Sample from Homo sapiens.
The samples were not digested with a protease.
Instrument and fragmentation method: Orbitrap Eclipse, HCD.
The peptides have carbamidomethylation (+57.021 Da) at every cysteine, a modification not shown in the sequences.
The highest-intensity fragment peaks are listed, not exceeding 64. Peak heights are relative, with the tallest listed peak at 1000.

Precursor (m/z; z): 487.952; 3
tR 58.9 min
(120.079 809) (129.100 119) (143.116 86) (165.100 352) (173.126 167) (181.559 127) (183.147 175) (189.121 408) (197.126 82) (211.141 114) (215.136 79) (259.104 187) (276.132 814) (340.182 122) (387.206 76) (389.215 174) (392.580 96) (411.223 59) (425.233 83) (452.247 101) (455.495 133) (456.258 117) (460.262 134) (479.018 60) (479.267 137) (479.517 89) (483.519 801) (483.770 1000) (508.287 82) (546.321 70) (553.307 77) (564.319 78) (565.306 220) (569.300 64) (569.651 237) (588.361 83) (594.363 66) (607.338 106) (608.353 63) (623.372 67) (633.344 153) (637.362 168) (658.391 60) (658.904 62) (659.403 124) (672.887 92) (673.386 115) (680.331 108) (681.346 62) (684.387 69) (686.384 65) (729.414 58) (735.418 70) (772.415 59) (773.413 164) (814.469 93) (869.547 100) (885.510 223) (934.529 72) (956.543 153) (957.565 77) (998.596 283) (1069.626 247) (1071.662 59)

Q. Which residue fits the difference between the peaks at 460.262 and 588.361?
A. Observed difference: 128.099. Matching residue: lysine (K). Residue mass: 128.095.

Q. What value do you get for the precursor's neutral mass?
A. The neutral mass is 1460.834 Da, from (m/z − 1.00728) × 3.

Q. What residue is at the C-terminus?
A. The residue is valine (V).

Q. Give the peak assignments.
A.
  189.121 y2+ +AV
  276.132 b2+ +FQ
  389.215 b3+ +L
  460.262 b4+ +A
  588.361 b5+ +K
  735.418 b6+ +F
  637.362 b11++
  672.887 b12++ +A
  259.104 b2-NH3+
  340.182 internal PLE
  411.223 internal APLE
  120.079 Imm-F
  673.386 b12++ 13C

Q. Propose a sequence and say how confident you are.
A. FQLAKFKAPLEAV (99%)

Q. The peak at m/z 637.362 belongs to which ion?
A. m/z 637.362 is identified as b11++, representing the first 11 residues (FQLAKFKAPLE), charge 2+.